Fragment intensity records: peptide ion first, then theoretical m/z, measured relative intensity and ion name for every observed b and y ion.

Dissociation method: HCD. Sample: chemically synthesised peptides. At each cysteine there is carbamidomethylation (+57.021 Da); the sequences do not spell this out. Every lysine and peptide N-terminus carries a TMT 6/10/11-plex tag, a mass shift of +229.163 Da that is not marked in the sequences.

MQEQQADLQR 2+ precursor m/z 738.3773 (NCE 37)
175.119 54 y1
303.178 9 y2
361.211 33 b1
416.262 100 y3
489.269 29 b2
531.289 8 y4
602.326 7 y5
618.312 33 b3
730.384 18 y6
746.370 27 b4
858.443 15 y7
874.429 19 b5
945.466 10 b6
987.485 10 y8
1060.493 61 b7
1115.544 17 y9
1173.577 7 b8

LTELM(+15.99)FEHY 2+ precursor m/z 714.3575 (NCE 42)
319.140 39 y2
343.254 21 b1
444.302 17 b2
448.183 3 y3
573.345 100 b3
595.251 1 y4
686.429 90 b4
833.464 16 b5
980.532 2 b6
1109.575 2 b7

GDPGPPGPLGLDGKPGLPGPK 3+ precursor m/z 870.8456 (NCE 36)
287.192 4 b1
314.205 2 y4^2
376.276 3 y1
402.219 100 b2
447.784 1 y7^2
473.328 14 y2
499.271 2 b3
530.350 7 y3
556.293 18 b4
626.413 7 y8^2
627.403 84 y4
653.346 5 b5
654.924 41 y9^2
712.437 5 y10^2
740.487 5 y5
768.979 2 y11^2
797.508 8 y6
807.420 8 b7
858.988 36 b14^2
894.561 52 y7
902.558 6 y14^2
907.514 1 b15^2
931.069 4 y15^2
936.025 9 b16^2
979.596 10 y16^2
992.567 17 b17^2
1017.557 4 b9
1028.122 25 y17^2
1056.633 5 y18^2
1069.604 3 b19^2
1074.578 4 b10
1105.159 27 y19^2
1162.673 3 y20^2
1187.662 3 b11
1302.689 21 b12
1308.840 8 y9
1359.711 2 b13
1423.867 2 y10
1593.973 2 y12
1716.969 2 b14

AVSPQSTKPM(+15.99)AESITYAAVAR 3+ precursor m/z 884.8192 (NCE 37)
175.119 38 y1
246.156 5 y2
301.207 58 b1
345.224 4 y3
400.276 53 b2
416.262 4 y4
487.299 66 y5
584.361 1 b4
629.382 100 b8^2
650.362 10 y6
677.908 4 b9^2
698.350 2 y13^2
712.419 15 b5
751.410 17 y7
786.945 3 b11^2
799.451 11 b6
851.466 6 b12^2
876.979 3 y14^2
894.982 5 b13^2
900.499 12 b7
927.503 1 y15^2
951.526 28 y9
1002.048 5 b15^2
1080.568 12 y10
1083.575 8 y18^2
1119.098 2 b17^2
1127.091 5 y19^2
1151.605 19 y11
1154.617 2 b18^2
1176.625 2 y20^2
1239.669 2 b20^2
1257.757 4 b8
1395.694 7 y13

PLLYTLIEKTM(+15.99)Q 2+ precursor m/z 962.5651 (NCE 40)
327.223 6 b1
440.307 100 b2
553.391 77 b3
716.454 43 b4
765.489 9 b9^2
816.013 9 b10^2
817.502 47 b5
930.586 66 b6
1043.670 31 b7
1172.713 16 b8

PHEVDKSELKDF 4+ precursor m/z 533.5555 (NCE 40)
166.086 38 y1
232.645 68 b2^2
281.113 13 y2
297.166 100 b3^2
346.700 14 b4^2
388.897 29 b6^3
404.214 28 b5^2
417.908 17 b7^3
460.922 8 b8^3
464.282 96 b2
582.843 12 b6^2
593.324 35 b3
626.359 9 b7^2
638.371 80 y3
662.897 21 y7^2
690.880 22 b8^2
720.411 37 y8^2
751.455 19 y4
769.945 25 y9^2
834.466 12 y10^2
880.498 9 y5
967.530 13 y6

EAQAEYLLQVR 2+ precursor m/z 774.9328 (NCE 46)
175.119 59 y1
274.187 10 y2
359.213 57 b1
402.246 21 y3
430.250 32 b2
515.330 5 y4
558.308 59 b3
628.414 3 y5
629.346 50 b4
758.388 100 b5
791.477 12 y6
920.520 4 y7
921.452 31 b6
991.557 4 y8
1034.536 7 b7
1147.620 2 b8
1190.653 5 y10